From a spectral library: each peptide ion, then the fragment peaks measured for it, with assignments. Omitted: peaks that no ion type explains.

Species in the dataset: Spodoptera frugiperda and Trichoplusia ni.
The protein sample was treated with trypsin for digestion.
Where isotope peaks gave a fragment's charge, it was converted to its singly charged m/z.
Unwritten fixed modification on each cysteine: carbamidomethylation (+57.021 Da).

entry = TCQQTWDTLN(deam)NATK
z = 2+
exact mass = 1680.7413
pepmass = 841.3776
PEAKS
548.2660(1000) y5
877.4241(639) y8
433.2429(631) y4
1164.5446(570) y10
262.0847(564) b2
762.3952(490) y7
1063.5187(444) y9
1403.6315(148) y12-NH3
661.3538(145) y6
319.1970(139) y3
518.2043(125) b4
257.1261(117) QQ internal
390.1464(115) b3
1275.6019(112) y11-NH3
248.1609(99) y2
1420.6880(99) y12
234.0909(91) a2
531.2368(80) y5-NH3
147.1122(75) y1
130.0862(70) y1-NH3
159.0929(61) imm W
Confidence: probable
Other possibilities: TCQQTWDTLNN(deam)ATK (unlikely)

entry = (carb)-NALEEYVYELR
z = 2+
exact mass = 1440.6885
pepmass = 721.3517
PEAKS
229.0937(1000) b2
158.0560(478) b1
1083.5186(191) y8-NH3
580.3127(151) y4
971.4844(140) y7
288.2041(116) y2
842.4469(114) y6
175.1197(104) y1
342.1802(89) b3
Confidence: probable

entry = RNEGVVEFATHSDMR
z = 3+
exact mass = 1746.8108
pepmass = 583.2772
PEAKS
306.1594(1000) y2
784.3950(971) b7
746.3278(530) y6
721.8370(414) b13++
120.0805(234) imm F
556.2839(226) b5
175.1185(214) y1
508.2212(197) y4
931.4723(165) b8
645.2756(152) y5
577.2761(147) precursor-H2O+++
1103.5361(123) b10
Confidence: confident